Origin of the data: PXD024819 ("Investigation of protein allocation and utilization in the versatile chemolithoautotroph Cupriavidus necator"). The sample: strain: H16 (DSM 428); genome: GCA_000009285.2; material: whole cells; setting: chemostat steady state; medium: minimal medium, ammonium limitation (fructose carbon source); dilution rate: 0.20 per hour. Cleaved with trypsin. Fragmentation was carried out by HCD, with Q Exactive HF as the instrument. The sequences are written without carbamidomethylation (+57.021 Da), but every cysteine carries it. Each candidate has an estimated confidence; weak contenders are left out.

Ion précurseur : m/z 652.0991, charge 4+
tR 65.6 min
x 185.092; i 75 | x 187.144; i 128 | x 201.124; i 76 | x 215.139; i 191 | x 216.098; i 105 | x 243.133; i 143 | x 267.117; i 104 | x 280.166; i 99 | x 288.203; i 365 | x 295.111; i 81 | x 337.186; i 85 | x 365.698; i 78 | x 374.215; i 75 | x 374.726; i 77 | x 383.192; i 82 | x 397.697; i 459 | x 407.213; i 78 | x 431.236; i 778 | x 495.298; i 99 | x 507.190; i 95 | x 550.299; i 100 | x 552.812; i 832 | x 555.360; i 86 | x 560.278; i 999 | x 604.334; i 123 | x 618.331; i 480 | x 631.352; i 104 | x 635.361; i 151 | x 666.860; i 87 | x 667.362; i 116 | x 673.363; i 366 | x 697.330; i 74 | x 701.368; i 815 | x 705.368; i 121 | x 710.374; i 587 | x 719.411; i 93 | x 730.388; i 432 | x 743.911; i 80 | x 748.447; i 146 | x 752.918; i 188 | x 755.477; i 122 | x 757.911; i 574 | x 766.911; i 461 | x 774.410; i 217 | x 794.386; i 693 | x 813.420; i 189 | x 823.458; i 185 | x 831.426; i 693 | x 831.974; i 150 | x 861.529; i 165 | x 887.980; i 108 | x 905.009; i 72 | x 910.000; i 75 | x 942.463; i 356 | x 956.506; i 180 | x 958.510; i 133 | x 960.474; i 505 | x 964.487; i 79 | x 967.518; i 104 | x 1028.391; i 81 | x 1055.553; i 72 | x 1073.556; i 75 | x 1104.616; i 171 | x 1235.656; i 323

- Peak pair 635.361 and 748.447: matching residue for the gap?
  The gap comes to 113.086. The residue that fits is leucine or isoleucine (L/I), residue mass 113.084.

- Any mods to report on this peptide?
  Negative.

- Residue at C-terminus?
  Arginine, symbol R.

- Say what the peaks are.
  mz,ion
374.215,y3 +AQR
431.236,y4 +G
560.278,y5 +E
673.363,y6 +L
337.186,y6(2+)
774.410,y7 +T
831.426,y8 +G
960.474,y9 +E
1073.556,y10 +I
635.361,b5
748.447,b6 +I
374.726,b6(2+)
861.529,b7 +L
495.298,b8(2+) +Q
1104.616,b9 +D
552.812,b9(2+)
1235.656,b10 +M
618.331,b10(2+)
666.860,b11(2+) +P
710.374,b12(2+) +S
766.911,b13(2+) +L
823.458,b14(2+) +I
887.980,b15(2+) +E
813.420,y8-H2O
407.213,y8-H2O(2+)
942.463,y9-H2O
1055.553,y10-H2O
701.368,b12-H2O(2+)
757.911,b13-H2O(2+)
185.092,int(PS)
187.144,int(TL-CO)
201.124,int(SL)
215.139,int(TL)
243.133,int(IE)
667.362,b11(2+) isotope

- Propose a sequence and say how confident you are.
  LRIDHILQDMPSLIEGTLEGAQR [near certain, 99%]
Likely interfering peptide: NTYWEM(+15.99)FGLPM(+15.99)FDLR (3+, m/z 651.30): b2 216.098, y2 288.203, y4 550.299, y5 697.330, y6 794.386, y8 964.487